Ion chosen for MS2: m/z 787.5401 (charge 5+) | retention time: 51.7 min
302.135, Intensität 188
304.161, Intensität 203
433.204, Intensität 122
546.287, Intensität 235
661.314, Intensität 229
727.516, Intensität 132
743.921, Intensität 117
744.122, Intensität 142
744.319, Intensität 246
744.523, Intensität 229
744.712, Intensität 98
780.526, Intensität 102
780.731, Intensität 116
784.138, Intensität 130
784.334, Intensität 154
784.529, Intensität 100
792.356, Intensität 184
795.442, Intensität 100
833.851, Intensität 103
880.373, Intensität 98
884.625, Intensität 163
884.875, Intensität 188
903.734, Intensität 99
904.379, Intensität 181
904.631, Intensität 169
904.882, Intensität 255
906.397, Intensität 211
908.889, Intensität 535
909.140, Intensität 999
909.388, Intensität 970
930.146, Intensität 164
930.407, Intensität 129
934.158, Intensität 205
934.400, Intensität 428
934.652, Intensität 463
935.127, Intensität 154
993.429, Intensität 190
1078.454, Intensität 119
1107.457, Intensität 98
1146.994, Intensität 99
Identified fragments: 302.135: b3 | 304.161: y2 | 433.204: y3 | 546.287: y4 | 661.314: y5 | 784.138: prec-NH3^5 | 784.334: prec-NH3^5 isotope | 784.529: prec-NH3^5 2nd isotope | 792.356: y6 | 833.851: y14++ | 906.397: y7 | 993.429: y8 | 1078.454: y18++ | 1146.994: y19++
Peptide call: AETPSANHSESDSLSQHNDFLSDKDNNSNMDIEER [probable, 90%]
Monoisotopic mass: 3932.6627 Da; Explained intensity: 26%; Backbone bonds with an ion: 11 of 34; Source protein: YEATS domain-containing protein 2 (YEATS2, Q9ULM3); Order not fixed by the main ion series: A1-T3, P4-Q16, N18-L21, S22-N27, E34-R35

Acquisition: In terms of species, the sample is from Homo sapiens. The sample: strain: K562; treatment: none (nuclear proteome); extract: nuclear extract, FASP digest; method: label-free, SAX fractionation; fraction: SAX pH 3. Peptides were produced with trypsin as the protease. How were the ions fragmented? By HCD.